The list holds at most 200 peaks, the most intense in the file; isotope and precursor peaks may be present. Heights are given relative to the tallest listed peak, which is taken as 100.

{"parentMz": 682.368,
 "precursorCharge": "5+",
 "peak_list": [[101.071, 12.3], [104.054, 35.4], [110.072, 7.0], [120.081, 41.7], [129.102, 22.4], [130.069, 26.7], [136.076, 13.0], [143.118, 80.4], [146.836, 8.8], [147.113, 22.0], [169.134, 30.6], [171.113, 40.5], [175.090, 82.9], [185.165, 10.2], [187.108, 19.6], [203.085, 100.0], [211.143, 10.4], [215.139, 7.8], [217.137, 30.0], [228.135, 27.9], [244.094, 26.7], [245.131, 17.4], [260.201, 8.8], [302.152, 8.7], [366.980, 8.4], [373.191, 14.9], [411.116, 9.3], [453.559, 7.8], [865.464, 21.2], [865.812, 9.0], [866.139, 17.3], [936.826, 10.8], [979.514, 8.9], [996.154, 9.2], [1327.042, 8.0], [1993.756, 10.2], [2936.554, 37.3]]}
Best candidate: MAVGLGADVTIIDLNADRLRQLDDIFGHQIK [60%]
Precursor neutral mass: 3406.804 Da
Annotation: 101.071 is Q immonium; 104.054 is M immonium; 110.072 is H immonium; 120.081 is F immonium; 129.102 is y1-H2O; 143.118 is internal AV-CO; 147.113 is y1; 171.113 is internal AV; 175.090 is a2; 203.085 is b2; 215.139 is internal TI; 228.135 is internal LN; 244.094 is internal GAD; 260.201 is y2; 302.152 is b3; 865.464 is y22^3+; 936.826 is y24^3+; 979.514 is y26^3+; 2936.554 is y26

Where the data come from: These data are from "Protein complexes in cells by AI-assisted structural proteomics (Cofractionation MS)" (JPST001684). Species: Bacillus subtilis subsp. subtilis str. 168. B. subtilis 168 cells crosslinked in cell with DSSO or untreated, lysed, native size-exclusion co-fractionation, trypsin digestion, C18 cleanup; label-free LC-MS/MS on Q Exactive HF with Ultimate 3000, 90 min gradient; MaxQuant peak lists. Sample details: strain: 168. Protein digestion was performed with trypsin.